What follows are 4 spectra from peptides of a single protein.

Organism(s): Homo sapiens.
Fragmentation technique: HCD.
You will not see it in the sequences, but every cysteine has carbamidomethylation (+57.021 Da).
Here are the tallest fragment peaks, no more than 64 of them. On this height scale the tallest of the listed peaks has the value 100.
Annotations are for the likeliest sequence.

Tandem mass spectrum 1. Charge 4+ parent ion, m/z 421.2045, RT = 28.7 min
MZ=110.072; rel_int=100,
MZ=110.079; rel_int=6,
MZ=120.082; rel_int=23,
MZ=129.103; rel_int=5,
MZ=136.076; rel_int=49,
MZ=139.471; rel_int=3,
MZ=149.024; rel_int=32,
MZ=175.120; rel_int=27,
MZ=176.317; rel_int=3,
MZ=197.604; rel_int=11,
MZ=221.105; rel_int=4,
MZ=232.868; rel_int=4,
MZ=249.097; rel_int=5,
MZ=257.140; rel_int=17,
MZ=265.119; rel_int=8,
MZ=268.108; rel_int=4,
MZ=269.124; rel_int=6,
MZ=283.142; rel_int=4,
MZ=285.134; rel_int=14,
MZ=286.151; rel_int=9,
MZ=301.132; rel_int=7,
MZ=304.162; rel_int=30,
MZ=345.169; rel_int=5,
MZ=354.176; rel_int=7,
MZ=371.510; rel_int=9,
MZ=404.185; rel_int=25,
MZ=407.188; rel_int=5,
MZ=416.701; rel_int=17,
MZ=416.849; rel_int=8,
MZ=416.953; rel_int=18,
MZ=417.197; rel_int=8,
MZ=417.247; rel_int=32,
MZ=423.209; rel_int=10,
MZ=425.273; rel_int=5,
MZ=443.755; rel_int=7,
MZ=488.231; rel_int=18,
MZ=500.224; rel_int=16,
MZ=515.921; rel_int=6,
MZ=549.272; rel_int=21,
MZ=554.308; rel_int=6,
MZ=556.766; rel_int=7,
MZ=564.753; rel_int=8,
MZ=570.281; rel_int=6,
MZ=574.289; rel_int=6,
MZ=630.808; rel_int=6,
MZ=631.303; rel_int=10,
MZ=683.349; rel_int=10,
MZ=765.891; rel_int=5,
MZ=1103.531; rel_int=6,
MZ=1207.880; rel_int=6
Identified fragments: 175.120 [y1], 304.162 [y2], 417.247 [y3], 554.308 [y4], 683.349 [y5], 488.231 [y7++], 556.766 [y8++], 371.510 [y8+++], 286.151 [b2], 423.209 [b3], 570.281 [b4], 354.176 [b5++], 500.224 [b7++], 564.753 [b8++], 269.124 [b2-NH3], 345.169 [b5-H2O++], 416.701 [prec-H2O++++], 257.140 [internal HF-CO], 285.134 [internal HF], 301.132 [internal HY], 110.072 [immonium H], 120.082 [immonium F], 136.076 [immonium Y], 416.953 [prec-H2O++++ isotope]
Possible sequences:
1) ERHFHYEEHLER	secure

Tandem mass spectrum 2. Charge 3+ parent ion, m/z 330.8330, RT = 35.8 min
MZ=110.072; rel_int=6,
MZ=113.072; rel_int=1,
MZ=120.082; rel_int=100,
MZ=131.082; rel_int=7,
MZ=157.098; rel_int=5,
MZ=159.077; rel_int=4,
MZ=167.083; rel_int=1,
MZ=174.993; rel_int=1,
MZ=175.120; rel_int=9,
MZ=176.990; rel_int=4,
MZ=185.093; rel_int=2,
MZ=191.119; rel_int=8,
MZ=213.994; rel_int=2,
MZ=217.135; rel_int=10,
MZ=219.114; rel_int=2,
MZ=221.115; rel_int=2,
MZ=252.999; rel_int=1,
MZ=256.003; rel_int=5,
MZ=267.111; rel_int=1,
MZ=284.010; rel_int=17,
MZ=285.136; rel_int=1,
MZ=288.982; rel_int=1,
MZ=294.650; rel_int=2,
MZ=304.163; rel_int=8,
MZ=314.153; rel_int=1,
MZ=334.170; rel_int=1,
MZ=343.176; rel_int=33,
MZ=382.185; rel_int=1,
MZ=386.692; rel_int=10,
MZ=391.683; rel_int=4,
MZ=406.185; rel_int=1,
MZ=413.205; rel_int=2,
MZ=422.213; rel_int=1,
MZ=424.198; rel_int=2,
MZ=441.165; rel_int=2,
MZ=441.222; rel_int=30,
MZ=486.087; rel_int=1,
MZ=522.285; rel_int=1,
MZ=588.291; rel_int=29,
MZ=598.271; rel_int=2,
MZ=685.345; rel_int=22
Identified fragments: 175.120 [y1], 304.163 [y2], 441.222 [y3], 221.115 [y3++], 588.291 [y4], 294.650 [y4++], 685.345 [y5], 343.176 [y5++], 386.692 [y6++], 422.213 [y7++], 219.114 [b2], 424.198 [y3-NH3], 334.170 [y5-H2O++], 413.205 [y7-H2O++], 191.119 [a2], 131.082 [internal AS-CO], 157.098 [internal SP-CO], 159.077 [internal AS], 167.083 [internal SP-H2O], 185.093 [internal SP], 267.111 [internal HE], 285.136 [internal FH], 110.072 [immonium H], 120.082 [immonium F]
Possible sequences:
1) FASPFHER	secure

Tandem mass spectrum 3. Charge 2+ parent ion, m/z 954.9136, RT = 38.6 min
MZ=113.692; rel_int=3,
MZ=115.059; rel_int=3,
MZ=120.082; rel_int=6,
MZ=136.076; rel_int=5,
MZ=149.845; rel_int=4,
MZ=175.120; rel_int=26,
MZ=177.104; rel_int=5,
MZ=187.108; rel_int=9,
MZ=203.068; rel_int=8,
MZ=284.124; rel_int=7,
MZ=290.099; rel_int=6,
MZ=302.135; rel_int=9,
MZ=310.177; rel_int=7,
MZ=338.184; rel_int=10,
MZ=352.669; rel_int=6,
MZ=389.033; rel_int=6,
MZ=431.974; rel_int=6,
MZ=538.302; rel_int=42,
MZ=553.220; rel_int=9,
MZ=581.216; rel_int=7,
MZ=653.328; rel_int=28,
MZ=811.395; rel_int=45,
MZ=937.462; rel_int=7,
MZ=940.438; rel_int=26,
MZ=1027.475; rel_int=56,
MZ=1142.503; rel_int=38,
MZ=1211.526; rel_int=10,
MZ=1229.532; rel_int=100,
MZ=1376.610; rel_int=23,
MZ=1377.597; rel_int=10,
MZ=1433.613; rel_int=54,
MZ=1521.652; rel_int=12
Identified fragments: 175.120 [y1], 338.184 [y2], 538.302 [y4], 653.328 [y5], 811.395 [y7], 940.438 [y8], 1027.475 [y9], 1142.503 [y10], 1229.532 [y11], 1376.610 [y12], 1433.613 [y13], 187.108 [b2], 302.135 [b3], 1211.526 [y11-H2O], 284.124 [b3-H2O], 203.068 [internal SD], 290.099 [internal SDS], 120.082 [immonium F], 136.076 [immonium Y]
Possible sequences:
1) VSDSSGFSDSESADSLYR	secure

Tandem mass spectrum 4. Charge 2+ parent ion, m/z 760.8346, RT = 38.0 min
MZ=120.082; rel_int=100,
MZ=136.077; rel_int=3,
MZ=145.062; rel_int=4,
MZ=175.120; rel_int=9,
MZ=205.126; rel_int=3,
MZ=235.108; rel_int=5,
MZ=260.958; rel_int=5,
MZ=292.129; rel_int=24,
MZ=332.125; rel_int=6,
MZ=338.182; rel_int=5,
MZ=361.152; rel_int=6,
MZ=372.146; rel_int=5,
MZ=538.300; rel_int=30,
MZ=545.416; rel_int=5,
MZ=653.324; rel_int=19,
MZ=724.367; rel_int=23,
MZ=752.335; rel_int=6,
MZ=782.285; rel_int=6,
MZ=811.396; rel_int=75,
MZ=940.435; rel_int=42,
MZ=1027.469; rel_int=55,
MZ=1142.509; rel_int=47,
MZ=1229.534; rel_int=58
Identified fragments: 175.120 [y1], 338.182 [y2], 538.300 [y4], 653.324 [y5], 724.367 [y6], 811.396 [y7], 940.435 [y8], 1027.469 [y9], 1142.509 [y10], 1229.534 [y11], 145.062 [b2], 292.129 [b3], 361.152 [b4-H2O], 235.108 [internal FS], 120.082 [immonium F], 136.077 [immonium Y]
Possible sequences:
1) SGFSDSESADSLYR	secure

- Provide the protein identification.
  Regulator of cell cycle RGCC (RGCC, Q9H4X1).

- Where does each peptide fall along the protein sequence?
  FASPFHER (42-49), ERHFHYEEHLER (48-59), VSDSSGFSDSESADSLYR (68-85), SGFSDSESADSLYR (72-85).

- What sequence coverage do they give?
  36 out of 137 residues (26%).